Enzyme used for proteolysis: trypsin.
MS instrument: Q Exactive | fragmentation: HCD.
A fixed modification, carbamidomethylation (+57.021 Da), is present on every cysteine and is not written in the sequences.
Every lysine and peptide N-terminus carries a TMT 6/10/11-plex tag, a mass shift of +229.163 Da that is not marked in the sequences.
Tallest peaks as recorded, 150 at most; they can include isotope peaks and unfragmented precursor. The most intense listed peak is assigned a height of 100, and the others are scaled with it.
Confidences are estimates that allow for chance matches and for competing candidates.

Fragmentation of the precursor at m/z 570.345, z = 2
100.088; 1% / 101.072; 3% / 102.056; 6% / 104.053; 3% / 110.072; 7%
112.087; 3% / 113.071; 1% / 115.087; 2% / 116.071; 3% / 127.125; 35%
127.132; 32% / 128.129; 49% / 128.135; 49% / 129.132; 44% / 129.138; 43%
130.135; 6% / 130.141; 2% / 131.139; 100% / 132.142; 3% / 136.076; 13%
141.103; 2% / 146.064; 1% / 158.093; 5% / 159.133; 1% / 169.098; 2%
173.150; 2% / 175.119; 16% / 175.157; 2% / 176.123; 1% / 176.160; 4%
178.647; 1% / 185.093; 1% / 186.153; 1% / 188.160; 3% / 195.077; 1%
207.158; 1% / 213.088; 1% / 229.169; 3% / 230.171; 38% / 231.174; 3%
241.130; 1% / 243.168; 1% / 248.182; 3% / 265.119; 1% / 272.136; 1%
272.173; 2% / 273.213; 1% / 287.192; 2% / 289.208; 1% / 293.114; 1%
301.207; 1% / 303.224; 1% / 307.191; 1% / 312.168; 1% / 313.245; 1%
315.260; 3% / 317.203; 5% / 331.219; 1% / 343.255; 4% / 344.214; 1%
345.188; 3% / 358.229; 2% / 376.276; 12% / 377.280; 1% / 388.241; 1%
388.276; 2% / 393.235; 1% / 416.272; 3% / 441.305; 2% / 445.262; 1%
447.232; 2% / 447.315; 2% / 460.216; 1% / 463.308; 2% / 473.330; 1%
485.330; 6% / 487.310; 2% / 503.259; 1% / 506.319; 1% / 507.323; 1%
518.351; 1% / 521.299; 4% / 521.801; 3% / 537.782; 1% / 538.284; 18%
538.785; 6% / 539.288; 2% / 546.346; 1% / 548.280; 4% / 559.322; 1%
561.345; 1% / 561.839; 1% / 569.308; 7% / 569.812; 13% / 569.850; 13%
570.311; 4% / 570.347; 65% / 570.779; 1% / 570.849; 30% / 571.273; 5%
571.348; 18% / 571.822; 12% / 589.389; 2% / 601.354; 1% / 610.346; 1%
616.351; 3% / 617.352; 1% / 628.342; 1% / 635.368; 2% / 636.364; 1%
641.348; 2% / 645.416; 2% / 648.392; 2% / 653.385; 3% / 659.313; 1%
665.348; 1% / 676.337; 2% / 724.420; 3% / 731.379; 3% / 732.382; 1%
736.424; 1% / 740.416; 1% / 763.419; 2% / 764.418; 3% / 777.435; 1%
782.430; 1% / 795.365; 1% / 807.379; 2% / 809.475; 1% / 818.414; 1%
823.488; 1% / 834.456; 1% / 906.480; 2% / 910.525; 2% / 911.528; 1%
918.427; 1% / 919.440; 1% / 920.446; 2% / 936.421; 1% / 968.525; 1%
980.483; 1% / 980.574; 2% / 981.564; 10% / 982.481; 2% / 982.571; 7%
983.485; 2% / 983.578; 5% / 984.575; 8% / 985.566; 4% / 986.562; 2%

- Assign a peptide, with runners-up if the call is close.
  SVAGGYK - 95%

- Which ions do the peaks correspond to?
  376.276 y1; 653.385 y4; 724.420 y5; 823.488 y6; 317.203 b1; 416.272 b2; 487.310 b3; 601.354 b5; 764.418 b6; 289.208 a1; 388.276 a2; 736.424 a6; 561.345 p-H2O 2+; 561.839 p-NH3 2+; 570.347 p 2+; 136.076 imm(Y); 230.171 tag ion; 127.125 reporter ion; 127.132 reporter ion; 128.129 reporter ion; 128.135 reporter ion; 129.132 reporter ion; 129.138 reporter ion; 130.135 reporter ion; 130.141 reporter ion; 131.139 reporter ion; 132.142 reporter ion isotope; 231.174 tag ion isotope; 377.280 y1 isotope; 570.849 p 2+ isotope; 571.348 p 2+ 2nd isotope